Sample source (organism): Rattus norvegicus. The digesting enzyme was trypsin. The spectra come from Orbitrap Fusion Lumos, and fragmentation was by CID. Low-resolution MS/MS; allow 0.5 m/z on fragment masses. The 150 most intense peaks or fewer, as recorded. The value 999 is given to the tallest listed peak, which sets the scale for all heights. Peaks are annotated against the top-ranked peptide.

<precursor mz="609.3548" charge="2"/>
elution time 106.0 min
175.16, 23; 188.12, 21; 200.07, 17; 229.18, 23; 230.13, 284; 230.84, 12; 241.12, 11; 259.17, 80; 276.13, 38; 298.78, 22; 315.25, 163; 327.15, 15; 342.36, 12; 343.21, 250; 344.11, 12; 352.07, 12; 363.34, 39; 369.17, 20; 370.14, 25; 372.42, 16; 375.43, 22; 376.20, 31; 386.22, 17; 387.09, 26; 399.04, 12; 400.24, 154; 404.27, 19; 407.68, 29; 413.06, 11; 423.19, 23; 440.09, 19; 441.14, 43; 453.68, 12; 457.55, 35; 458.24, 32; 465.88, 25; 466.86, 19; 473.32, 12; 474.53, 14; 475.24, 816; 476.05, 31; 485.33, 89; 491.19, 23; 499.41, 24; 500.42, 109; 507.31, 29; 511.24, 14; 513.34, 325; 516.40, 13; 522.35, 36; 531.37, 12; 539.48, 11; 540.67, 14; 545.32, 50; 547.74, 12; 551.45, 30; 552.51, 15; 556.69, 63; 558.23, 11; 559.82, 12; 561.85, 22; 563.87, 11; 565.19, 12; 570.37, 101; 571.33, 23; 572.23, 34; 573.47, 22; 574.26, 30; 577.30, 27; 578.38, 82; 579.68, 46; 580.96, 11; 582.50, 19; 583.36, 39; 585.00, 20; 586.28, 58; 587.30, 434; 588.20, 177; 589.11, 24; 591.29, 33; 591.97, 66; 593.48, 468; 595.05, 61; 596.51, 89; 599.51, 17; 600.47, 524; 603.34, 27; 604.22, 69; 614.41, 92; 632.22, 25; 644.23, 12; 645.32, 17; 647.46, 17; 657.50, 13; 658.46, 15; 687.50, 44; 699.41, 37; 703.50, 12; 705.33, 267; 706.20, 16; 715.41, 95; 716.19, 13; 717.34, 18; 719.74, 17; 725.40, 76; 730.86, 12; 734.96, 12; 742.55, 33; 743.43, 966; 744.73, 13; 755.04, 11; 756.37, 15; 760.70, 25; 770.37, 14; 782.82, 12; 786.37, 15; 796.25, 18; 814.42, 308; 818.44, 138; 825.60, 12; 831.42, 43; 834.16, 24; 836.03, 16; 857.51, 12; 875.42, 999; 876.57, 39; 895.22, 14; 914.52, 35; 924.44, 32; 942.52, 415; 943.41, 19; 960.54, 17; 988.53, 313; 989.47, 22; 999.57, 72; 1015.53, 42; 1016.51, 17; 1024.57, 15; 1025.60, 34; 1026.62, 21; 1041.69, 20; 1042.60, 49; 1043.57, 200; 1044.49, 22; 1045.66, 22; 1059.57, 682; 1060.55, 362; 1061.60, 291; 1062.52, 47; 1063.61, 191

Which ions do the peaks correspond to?
175.16 [y1], 276.13 [y2], 475.24 [y4], 604.22 [y5], 705.33 [y6], 818.44 [y7], 875.42 [y8], 343.21 [b1], 400.24 [b2], 513.34 [b3], 614.41 [b4], 743.43 [b5], 814.42 [b6], 942.52 [b7], 1043.57 [b8], 259.17 [y2-NH3], 458.24 [y4-NH3], 586.28 [y5-H2O], 587.30 [y5-NH3], 596.51 [b4-H2O], 725.40 [b5-H2O], 924.44 [b7-H2O], 1025.60 [b8-H2O], 315.25 [a1], 485.33 [a3], 715.41 [a5], 914.52 [a7], 1015.53 [a8], 600.47 [precursor-H2O++], 476.05 [y4 isotope], 588.20 [y5-NH3 isotope], 706.20 [y6 isotope], 876.57 [y8 isotope], 943.41 [b7 isotope], 1044.49 [b8 isotope]

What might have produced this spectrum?
[TMT6plex]-LGLTEAQTR (prob. 99%)

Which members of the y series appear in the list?
y1, y2, y4, y5, y6, y7 and y8.

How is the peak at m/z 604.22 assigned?
At m/z 604.22: y5, corresponding to the last 5 residues (EAQTR), charge 1+.